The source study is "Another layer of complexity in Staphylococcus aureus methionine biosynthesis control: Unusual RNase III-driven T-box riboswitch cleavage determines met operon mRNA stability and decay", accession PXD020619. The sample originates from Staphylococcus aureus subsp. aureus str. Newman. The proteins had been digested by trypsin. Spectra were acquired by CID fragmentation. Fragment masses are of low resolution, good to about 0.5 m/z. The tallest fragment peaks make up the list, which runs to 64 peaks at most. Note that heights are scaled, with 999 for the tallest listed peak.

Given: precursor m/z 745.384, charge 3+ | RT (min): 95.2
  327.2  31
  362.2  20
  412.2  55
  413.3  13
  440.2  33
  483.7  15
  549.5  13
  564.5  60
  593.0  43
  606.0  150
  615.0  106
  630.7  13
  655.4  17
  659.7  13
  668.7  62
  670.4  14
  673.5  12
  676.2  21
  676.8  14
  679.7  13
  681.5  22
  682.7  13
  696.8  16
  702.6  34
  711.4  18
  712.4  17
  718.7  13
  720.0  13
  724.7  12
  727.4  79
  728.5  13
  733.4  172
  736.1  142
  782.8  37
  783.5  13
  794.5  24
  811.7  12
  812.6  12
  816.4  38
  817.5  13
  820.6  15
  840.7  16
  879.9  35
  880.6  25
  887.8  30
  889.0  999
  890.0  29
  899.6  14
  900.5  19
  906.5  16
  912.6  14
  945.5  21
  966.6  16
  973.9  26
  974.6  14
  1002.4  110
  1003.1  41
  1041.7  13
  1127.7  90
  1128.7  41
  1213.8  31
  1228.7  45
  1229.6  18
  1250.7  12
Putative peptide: ETGGLPDAEK(+8.01)FDTAINEFK(+8.01)K(+8.01) (prob. 99%)
Elemental formula: C80[13C]18H152N18[15N]6O34
Intensity explained: 52%
Cleavages seen: 8 of 19
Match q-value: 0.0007
Protein match: ATP synthase subunit alpha (atpA, A6QIU9)
Taxon: Staphylococcus aureus
Measured neutral mass: 2233.130 Da
Residues the ladder does not order: P6-K10, F11-A14, N16-K20
Annotation:
* 327.2 = b4-18
* 440.2 = b5-18
* 606.0 = y10-18^2+
* 615.0 = y10^2+
* 681.5 = y5
* 702.6 = y19^3+
* 794.5 = y6
* 889.0 = y15^2+
* 945.5 = y16^2+
* 973.9 = y17^2+
* 1002.4 = y18^2+
* 1228.7 = y10
* 1229.6 = y10 isotope